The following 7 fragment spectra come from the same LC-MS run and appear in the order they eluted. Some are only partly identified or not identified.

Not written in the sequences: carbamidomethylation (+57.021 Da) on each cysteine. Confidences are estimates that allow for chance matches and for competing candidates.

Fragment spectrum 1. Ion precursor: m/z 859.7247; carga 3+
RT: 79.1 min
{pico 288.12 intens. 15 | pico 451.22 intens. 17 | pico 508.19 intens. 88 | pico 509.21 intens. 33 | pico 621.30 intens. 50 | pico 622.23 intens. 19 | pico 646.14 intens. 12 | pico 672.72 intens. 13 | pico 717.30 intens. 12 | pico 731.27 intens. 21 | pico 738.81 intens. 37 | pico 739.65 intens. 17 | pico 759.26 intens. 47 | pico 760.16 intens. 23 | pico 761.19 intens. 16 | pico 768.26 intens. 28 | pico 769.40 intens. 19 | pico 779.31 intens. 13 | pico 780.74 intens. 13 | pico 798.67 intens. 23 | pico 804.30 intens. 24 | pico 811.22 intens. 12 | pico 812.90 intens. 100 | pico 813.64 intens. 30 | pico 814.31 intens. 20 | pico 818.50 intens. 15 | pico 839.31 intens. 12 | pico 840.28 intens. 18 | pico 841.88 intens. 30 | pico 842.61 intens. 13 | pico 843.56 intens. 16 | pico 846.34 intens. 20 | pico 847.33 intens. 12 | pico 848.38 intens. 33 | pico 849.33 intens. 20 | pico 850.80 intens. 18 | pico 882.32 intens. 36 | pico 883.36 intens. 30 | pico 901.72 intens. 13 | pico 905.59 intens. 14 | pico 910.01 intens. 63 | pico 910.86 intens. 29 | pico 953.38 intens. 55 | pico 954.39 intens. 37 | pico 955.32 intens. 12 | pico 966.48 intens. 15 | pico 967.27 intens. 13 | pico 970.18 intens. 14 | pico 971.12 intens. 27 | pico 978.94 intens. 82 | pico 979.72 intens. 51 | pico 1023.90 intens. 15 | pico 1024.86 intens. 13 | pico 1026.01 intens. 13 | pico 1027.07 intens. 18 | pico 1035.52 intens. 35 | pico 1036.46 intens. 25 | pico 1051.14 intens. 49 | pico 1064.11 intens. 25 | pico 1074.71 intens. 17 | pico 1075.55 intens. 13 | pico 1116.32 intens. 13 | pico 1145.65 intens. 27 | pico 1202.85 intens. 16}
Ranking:
#1 AGDTWDLSSNDANNYANFIGYIR	0.99
Annotation:
y2 +IR 288.12
y3 +Y 451.22
y4 +G 508.19
y5 +I 621.30
y6 +F 768.26
y7 +N 882.32
y8 +A 953.38
y11 2+ +NNY 672.72
y16 2+ 910.01
y17 2+ +L 966.48
y18 2+ +D 1023.90
b6 646.14
b7 +L 759.26
b8 +S 846.34
b15 2+ 812.90
b16 2+ +A 848.38
b17 2+ +N 905.59
b18 2+ +F 978.94
b19 2+ +I 1035.52
b20 2+ +G 1064.11
b21 2+ +Y 1145.65
b16-H2O 2+ 839.31
b14 2+ or a7 731.27
y4 iso1 509.21
y5 iso1 622.23
b7 iso1 760.16
b8 iso1 847.33
y8 iso1 954.39

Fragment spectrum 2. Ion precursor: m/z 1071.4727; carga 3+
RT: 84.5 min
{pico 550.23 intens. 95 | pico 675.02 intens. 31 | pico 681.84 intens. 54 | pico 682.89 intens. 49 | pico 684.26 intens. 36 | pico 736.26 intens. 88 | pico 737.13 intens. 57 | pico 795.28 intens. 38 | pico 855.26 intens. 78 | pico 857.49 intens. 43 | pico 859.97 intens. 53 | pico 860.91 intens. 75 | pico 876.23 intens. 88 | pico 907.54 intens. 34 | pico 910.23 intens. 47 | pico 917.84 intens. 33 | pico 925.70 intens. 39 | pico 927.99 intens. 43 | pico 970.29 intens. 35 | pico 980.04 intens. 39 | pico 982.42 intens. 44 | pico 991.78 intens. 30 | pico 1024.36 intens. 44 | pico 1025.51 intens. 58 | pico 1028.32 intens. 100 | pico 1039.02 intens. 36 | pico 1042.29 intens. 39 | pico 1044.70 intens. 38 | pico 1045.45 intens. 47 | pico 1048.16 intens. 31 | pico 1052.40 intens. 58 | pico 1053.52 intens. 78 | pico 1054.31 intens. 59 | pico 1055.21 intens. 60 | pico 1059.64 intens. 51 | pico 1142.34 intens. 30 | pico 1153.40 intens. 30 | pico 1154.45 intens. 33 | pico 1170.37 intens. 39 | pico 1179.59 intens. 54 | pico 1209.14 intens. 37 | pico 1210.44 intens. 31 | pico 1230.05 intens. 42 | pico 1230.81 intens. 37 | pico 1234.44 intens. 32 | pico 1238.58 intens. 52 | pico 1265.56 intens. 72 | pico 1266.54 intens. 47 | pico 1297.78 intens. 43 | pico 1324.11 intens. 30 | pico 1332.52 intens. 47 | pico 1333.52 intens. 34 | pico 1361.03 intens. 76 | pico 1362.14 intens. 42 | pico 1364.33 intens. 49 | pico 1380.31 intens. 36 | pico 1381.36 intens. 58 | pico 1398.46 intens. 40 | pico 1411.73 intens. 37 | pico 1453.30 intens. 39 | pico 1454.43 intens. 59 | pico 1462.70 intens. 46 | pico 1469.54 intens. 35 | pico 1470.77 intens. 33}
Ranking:
#1 DPTQQTAIDNFMVQELDGTQN[Deamidated]EWGWCK	0.55
#2 DPTQQTAIDNFMVQELDGTQ[Deamidated]NEWGWCK	0.15
The site of the modification is ambiguous.
Annotation (top candidate):
y4 550.23
y5 +W 736.26
y11 1381.36
y14 2+ +QEL 876.23
y15 2+ +V 925.70
y16 2+ +M 991.78
y19 2+ +DNF 1179.59
b8 855.26
b9 +D 970.29
b14 2+ 795.28
b15 2+ +E 859.97

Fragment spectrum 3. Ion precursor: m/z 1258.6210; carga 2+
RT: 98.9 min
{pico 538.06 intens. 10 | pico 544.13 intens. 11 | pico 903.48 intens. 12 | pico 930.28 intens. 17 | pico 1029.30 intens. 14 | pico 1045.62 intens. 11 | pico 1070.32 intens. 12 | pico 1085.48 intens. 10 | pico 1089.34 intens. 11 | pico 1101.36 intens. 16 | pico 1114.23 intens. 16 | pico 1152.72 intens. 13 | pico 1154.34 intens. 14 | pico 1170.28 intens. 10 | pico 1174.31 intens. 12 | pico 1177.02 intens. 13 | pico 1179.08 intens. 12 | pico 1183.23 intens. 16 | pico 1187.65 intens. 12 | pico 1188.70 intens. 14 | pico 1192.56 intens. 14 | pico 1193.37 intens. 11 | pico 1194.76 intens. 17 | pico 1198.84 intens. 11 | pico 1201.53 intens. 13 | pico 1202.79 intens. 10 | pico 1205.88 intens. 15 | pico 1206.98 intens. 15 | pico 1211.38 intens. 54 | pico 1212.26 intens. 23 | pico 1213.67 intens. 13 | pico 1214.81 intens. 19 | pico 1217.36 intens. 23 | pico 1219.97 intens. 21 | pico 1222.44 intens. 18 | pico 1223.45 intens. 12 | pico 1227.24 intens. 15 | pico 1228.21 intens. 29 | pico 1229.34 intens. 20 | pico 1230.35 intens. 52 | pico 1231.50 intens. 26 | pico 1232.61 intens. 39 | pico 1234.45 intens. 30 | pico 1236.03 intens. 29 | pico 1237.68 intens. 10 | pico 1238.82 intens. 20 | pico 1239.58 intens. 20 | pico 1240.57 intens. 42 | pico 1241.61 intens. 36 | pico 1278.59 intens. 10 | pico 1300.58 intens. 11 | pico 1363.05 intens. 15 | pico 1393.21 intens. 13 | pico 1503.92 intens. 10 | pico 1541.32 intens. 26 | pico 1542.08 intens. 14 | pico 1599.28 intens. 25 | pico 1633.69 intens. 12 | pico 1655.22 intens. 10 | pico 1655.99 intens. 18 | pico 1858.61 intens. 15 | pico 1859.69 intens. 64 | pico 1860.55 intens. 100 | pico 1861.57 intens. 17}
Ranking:
#1 LDMIAIPDFAAGAMENFGLVTYR isolated at M+1	0.25
Annotation:
y4 538.06
y11 1300.58
y17 2+ 930.28
y22 2+ 1201.53
b5 544.13

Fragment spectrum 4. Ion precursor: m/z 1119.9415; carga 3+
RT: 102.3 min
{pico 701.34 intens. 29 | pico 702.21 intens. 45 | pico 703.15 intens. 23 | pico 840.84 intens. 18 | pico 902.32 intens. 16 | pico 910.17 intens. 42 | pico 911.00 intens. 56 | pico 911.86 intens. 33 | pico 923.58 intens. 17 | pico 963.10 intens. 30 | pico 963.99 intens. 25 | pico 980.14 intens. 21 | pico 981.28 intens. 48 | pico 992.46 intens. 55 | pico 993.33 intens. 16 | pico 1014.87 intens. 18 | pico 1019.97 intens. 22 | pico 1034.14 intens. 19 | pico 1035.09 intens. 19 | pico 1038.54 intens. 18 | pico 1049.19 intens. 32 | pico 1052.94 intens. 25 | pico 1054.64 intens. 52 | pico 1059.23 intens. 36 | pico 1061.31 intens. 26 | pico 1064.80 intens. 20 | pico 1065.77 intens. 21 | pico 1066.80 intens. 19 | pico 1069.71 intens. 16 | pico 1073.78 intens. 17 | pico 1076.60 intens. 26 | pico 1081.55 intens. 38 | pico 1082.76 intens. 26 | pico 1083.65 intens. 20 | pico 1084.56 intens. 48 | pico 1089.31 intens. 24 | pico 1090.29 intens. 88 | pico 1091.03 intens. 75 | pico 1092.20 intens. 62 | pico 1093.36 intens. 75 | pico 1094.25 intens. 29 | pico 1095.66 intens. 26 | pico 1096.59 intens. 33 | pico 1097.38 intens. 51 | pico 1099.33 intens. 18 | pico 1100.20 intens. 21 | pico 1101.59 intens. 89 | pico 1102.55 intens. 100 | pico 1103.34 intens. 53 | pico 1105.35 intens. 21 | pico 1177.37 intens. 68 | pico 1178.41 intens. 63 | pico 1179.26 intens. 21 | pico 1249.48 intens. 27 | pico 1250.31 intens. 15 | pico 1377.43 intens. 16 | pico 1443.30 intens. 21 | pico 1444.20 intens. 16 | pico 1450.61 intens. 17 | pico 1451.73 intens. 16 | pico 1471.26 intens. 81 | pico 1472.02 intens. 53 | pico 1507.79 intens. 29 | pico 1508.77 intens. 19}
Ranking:
#1 KGSIGIIAPMAIGFIVGANILAAGPFSGGSMNPAR isolated at M+2	0.35
Annotation:
y12 1177.37
y23 2+ 1102.55
b22 2+ 1054.64
b23 2+ +A 1090.29
b31 2+ 1450.61
b32 2+ +N 1507.79
y12 iso1 1178.41

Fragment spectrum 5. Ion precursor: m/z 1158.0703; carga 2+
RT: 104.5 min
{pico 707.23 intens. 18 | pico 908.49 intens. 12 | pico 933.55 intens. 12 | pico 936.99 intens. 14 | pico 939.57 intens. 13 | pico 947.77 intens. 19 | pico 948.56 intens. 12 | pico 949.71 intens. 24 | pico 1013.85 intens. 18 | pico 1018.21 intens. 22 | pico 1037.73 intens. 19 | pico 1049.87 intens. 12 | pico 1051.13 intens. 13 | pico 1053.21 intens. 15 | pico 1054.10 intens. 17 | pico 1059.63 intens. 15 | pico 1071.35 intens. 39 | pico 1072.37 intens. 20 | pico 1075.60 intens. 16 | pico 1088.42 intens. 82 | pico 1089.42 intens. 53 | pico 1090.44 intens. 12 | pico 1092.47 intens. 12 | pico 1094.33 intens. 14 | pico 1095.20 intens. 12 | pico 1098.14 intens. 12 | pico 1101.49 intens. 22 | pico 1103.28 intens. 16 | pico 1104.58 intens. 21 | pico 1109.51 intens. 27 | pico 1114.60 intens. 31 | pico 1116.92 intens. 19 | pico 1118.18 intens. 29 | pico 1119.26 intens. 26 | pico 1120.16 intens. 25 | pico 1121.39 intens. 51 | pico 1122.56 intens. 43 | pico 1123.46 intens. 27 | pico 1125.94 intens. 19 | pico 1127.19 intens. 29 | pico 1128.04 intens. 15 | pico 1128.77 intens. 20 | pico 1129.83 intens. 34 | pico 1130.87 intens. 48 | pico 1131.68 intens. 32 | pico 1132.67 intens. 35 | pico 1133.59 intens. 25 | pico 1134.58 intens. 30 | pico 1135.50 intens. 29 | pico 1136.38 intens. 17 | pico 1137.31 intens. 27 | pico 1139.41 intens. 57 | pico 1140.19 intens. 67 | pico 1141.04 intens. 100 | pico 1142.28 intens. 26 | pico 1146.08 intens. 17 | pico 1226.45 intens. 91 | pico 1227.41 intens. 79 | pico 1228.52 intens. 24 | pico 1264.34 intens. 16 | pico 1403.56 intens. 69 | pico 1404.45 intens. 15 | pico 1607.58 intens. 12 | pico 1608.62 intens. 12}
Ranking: no peptide assigned

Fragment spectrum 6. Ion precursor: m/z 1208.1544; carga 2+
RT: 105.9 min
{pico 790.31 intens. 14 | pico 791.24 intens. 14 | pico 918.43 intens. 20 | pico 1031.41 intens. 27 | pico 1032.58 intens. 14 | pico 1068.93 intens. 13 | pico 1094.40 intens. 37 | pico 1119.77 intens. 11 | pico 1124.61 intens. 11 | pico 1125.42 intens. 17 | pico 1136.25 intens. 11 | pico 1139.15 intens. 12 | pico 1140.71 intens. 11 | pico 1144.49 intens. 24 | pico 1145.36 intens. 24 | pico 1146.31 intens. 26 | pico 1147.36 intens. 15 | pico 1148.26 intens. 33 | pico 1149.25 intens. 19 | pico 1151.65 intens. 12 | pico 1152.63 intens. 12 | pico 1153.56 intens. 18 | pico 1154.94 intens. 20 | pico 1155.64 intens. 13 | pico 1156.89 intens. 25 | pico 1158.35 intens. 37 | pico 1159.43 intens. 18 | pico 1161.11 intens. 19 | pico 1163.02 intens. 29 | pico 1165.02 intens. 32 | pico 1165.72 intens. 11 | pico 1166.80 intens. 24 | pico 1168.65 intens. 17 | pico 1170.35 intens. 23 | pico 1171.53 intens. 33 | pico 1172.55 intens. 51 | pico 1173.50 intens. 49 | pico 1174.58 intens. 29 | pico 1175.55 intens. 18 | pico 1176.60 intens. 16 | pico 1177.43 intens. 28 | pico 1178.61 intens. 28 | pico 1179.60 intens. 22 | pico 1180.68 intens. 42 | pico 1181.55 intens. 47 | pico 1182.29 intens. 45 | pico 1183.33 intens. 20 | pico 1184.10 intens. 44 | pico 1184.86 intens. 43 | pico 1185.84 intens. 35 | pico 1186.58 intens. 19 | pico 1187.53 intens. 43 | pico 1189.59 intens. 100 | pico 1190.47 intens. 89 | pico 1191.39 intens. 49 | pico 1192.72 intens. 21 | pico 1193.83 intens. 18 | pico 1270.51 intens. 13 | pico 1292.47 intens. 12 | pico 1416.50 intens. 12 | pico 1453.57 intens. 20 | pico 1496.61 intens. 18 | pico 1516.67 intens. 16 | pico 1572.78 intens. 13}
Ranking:
#1 NIWANDLATSLALLQSLEGTVGK isolated at M+1	0.55
#2 APTLTSNSFLLSTTPHPRLSFK	0.05
Different peptides fit this precursor.
Annotation (top candidate):
y8 790.31
y9 +Q 918.43
y10 +L 1031.41
y11 +L 1144.49
y15 1516.67
y21 2+ 1094.40
b12 1270.51
b11-H2O 1181.55
y10 iso1 1032.58

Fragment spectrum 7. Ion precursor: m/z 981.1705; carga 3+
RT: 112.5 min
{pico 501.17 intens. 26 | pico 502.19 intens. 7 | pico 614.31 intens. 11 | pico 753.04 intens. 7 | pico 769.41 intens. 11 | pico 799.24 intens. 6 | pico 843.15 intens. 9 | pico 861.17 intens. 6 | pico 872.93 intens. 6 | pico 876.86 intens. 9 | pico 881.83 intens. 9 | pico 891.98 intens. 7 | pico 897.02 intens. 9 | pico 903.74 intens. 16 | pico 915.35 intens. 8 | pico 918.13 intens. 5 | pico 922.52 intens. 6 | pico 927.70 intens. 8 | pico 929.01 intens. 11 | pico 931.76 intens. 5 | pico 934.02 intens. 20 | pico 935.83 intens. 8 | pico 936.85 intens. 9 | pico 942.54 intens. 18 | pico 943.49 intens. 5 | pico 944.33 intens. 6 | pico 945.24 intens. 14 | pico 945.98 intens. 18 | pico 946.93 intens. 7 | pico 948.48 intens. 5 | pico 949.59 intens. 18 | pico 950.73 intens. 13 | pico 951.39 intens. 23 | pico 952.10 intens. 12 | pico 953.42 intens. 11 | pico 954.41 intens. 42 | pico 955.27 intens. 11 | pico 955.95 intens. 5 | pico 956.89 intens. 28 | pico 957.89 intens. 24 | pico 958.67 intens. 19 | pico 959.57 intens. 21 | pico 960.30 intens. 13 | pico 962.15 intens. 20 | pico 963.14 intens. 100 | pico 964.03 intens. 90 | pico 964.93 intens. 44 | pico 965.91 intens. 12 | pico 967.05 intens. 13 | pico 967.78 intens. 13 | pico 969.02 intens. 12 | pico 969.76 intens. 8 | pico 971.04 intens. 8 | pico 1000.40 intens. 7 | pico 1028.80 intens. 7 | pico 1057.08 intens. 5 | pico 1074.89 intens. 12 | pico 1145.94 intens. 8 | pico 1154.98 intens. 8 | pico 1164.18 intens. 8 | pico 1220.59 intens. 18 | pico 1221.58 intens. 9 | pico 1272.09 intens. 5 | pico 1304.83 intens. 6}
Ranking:
#1 DLLLEMLTQTYATANDFGSEILPSAVK isolated at M+1	0.90
Annotation:
y5 501.17
y6 +L 614.31
y10 1000.40
y17 2+ 891.98
y18 2+ +T 942.54
y20 2+ +TQ 1057.08
b17 2+ 971.04
b21 2+ 1164.18
b22 2+ +L 1220.59
b17-H2O 2+ 962.15
y5 iso1 502.19

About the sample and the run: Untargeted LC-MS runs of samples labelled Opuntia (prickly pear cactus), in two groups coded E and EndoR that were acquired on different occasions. The protease here was trypsin. Fragmentation used: CID. Fragment tolerance: 0.5 m/z.